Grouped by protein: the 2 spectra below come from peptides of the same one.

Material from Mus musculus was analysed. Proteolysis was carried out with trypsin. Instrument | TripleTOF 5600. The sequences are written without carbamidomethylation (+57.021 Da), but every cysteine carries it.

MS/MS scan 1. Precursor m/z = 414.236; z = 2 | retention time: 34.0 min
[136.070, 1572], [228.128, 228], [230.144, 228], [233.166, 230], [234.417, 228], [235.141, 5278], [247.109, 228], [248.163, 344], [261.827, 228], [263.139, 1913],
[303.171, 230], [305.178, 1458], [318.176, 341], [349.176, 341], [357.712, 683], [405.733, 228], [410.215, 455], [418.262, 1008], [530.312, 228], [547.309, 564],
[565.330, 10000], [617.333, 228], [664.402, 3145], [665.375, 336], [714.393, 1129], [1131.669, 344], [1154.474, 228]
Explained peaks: 248.163 (y2 +TK), 305.178 (y3 +G), 418.262 (y4 +L), 565.330 (y5 +F), 664.402 (y6 +V), 263.139 (b2 +YV), 410.215 (b3 +F), 235.141 (a2)
Matches:
1) YVFLGTK - 99%

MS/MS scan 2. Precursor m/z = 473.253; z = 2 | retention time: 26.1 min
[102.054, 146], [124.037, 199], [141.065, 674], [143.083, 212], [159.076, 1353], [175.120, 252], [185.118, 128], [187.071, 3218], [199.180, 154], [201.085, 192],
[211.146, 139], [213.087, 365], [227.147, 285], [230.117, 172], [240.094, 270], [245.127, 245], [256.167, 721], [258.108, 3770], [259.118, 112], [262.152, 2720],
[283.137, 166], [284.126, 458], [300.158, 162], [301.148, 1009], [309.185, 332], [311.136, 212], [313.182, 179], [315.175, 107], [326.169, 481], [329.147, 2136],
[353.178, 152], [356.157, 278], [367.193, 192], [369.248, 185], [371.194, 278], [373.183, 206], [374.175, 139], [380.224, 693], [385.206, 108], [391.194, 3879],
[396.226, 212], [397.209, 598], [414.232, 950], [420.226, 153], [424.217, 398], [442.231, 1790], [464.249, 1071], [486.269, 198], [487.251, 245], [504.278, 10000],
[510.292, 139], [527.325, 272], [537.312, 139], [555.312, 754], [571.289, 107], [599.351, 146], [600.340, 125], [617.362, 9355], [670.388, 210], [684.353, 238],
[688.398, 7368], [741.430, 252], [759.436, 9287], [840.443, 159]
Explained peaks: 175.120 (y1 +R), 262.152 (y2 +S), 391.194 (y3 +E), 504.278 (y4 +L), 617.362 (y5 +L), 309.185 (y5²⁺), 688.398 (y6 +A), 759.436 (y7 +A), 380.224 (y7²⁺), 187.071 (b2 +GE), 258.108 (b3 +A), 329.147 (b4 +A), 442.231 (b5 +L), 555.312 (b6 +L), 684.353 (b7 +E), 245.127 (y2-NH3), 373.183 (y3-H2O), 486.269 (y4-H2O), 487.251 (y4-NH3), 599.351 (y5-H2O), 600.340 (y5-NH3), 670.388 (y6-H2O), 741.430 (y7-H2O), 240.094 (b3-H2O), 311.136 (b4-H2O), 424.217 (b5-H2O), 537.312 (b6-H2O), 159.076 (a2), 230.117 (a3), 301.148 (a4), 414.232 (a5), 464.249 (prec-H2O²⁺), 143.083 (internal-AA), 201.085 (internal-EA), 256.167 (internal-AAL), 369.248 (internal-AALL), 385.206 (internal-EAAL), 102.054 (immonium E)
Matches:
1) GEAALLESR - 99%

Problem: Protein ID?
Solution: Meprin A subunit alpha (Mep1a, P28825).

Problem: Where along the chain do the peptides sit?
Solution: GEAALLESR (324-332), YVFLGTK (402-408).

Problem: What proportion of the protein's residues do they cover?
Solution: Coverage: 16 of 747 residues, 2%.